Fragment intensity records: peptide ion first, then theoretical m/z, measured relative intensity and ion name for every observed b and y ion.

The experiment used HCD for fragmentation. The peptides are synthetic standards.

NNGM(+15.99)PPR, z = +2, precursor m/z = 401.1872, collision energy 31
<pre>
(687.324 : 4) <y6>
(573.281 : 52) <y5>
(516.260 : 16) <y4>
(433.150 : 2) <b4>
(369.224 : 100) <y3>
(344.166 : 7) <y6 2+>
(287.144 : 1) <y5 2+>
(286.115 : 11) <b3>
(272.172 : 6) <y2>
(229.093 : 20) <b2>
(175.119 : 15) <y1>
</pre>

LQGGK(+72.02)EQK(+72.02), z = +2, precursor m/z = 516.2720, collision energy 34
<pre>
(918.453 : 16) <y7>
(790.394 : 100) <y6>
(733.373 : 5) <y5>
(676.351 : 27) <y4>
(476.235 : 3) <y3>
(459.730 : 2) <y7 2+>
(356.193 : 6) <b4>
(347.193 : 13) <y2>
(299.171 : 9) <b3>
(242.150 : 35) <b2>
</pre>

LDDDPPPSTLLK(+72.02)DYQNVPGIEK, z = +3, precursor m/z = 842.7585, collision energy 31
<pre>
(1479.721 : 2) <b13>
(1475.774 : 1) <y12>
(1364.694 : 2) <b12>
(1362.690 : 2) <y11>
(1207.092 : 1) <y21 2+>
(1164.578 : 5) <b11>
(1162.574 : 12) <y10>
(1126.060 : 2) <b20 2+>
(1051.494 : 10) <b10>
(1047.547 : 3) <y9>
(1034.552 : 6) <y18 2+>
(992.481 : 3) <b17 2+>
(986.025 : 2) <y17 2+>
(938.410 : 9) <b9>
(937.499 : 1) <y16 2+>
(885.925 : 1) <b15 2+>
(884.484 : 6) <y8>
(837.362 : 1) <b8>
(821.896 : 1) <b14 2+>
(794.933 : 1) <y13 2+>
(756.425 : 18) <y7>
(740.364 : 8) <b13 2+>
(653.278 : 4) <b6>
(642.382 : 5) <y6>
(556.225 : 12) <b5>
(543.314 : 100) <y5>
(524.277 : 2) <y9 2+>
(459.172 : 10) <b4>
(446.261 : 8) <y4>
(389.239 : 3) <y3>
(344.145 : 7) <b3>
(276.155 : 11) <y2>
(229.118 : 20) <b2>
(147.113 : 14) <y1>
</pre>

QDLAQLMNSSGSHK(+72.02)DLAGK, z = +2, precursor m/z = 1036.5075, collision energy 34
<pre>
(1516.742 : 48) <y14>
(1403.658 : 83) <y13>
(1272.618 : 64) <y12>
(1158.575 : 56) <y11>
(1071.543 : 36) <y10>
(984.511 : 15) <y9>
(927.489 : 10) <y8>
(840.457 : 22) <y7>
(703.398 : 40) <y6>
(556.273 : 31) <b5>
(503.282 : 23) <y5>
(428.214 : 64) <b4>
(388.255 : 29) <y4>
(357.177 : 100) <b3>
(275.171 : 40) <y3>
(244.093 : 92) <b2>
(204.134 : 38) <y2>
(147.113 : 35) <y1>
</pre>

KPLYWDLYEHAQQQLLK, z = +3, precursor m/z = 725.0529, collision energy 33
<pre>
(1672.812 : 18) <b13>
(1485.770 : 23) <y12>
(1257.659 : 38) <y10>
(1208.599 : 31) <b9>
(1094.595 : 38) <y9>
(1079.556 : 18) <b8>
(1023.028 : 42) <y16 2+>
(974.502 : 59) <y15 2+>
(965.553 : 48) <y8>
(957.481 : 29) <b15 2+>
(917.960 : 44) <y14 2+>
(916.493 : 24) <b7>
(900.939 : 50) <b14 2+>
(836.910 : 51) <b13 2+>
(836.428 : 31) <y13 2+>
(828.494 : 71) <y7>
(803.409 : 27) <b6>
(772.880 : 19) <b12 2+>
(757.457 : 28) <y6>
(708.851 : 13) <b11 2+>
(685.875 : 35) <y11 2+>
(629.398 : 15) <y5>
(502.302 : 16) <b4>
(483.280 : 38) <y8 2+>
(339.239 : 24) <b3>
(260.197 : 53) <y2>
(226.155 : 42) <b2>
(187.144 : 40) <y3 2+>
(147.113 : 100) <y1>
</pre>